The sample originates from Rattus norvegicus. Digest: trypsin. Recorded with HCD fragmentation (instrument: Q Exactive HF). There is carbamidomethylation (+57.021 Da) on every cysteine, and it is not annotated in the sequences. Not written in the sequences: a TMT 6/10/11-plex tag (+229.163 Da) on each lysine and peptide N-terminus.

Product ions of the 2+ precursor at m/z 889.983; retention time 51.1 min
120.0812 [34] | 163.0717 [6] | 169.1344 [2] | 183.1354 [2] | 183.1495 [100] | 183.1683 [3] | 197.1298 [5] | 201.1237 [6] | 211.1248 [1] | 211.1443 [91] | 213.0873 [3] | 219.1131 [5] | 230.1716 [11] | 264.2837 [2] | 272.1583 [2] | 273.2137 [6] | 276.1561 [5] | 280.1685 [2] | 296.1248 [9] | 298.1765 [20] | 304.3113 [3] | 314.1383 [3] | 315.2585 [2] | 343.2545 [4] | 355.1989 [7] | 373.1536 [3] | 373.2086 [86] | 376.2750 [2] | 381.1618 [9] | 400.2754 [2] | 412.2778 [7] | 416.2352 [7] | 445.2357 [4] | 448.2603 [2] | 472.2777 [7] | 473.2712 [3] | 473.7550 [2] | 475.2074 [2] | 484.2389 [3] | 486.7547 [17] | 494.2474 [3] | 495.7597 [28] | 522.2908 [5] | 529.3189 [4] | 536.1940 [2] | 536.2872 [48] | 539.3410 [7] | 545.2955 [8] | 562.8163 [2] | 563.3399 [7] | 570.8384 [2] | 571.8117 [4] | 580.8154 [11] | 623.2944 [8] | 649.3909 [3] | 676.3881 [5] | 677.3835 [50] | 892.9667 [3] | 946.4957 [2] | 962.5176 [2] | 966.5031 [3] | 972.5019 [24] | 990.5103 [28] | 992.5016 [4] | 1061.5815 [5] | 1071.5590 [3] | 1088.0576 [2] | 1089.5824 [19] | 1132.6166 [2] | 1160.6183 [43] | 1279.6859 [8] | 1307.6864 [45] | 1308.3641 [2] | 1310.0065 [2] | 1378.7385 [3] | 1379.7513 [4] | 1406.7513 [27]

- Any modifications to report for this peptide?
  Nope.

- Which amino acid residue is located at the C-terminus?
  Glycine (G)

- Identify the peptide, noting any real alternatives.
  IGYNPDTVAFVPISG, near certain, 99%

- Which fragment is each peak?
  120.0812 imm. F, 163.0717 y2, 169.1344 int VP-CO, 183.1495 int PI-CO, 197.1298 int VP, 201.1237 int TV, 211.1443 int PI, 213.0873 int PD, 219.1131 int AF, 230.1716 intact tag, 276.1561 y3, 280.1685 int PIS-H2O, 298.1765 int PIS, 315.2585 a1, 343.2545 b1, 355.1989 y4-H2O, 373.2086 y4, 400.2754 b2, 472.2777 y5, 484.2389 int PDTVA, 563.3399 b3, 649.3909 a4, 677.3835 b4, 962.5176 a7, 972.5019 b7-H2O, 990.5103 b7, 1061.5815 a8, 1089.5824 b8, 1132.6166 a9, 1160.6183 b9, 1279.6859 a10, 1307.6864 b10, 1406.7513 b11

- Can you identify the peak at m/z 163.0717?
  The ion observed at m/z 163.0717 is y2. It represents the last 2 residues (SG), charge 1+.

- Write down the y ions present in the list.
  y2, y3, y4 and y5.

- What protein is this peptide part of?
  Elongation factor 1-alpha 1 (Eef1a1, P62630), residues 181 to 195 (not unique: other genes encoding it, 3).

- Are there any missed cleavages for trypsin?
  Missed cleavages: none.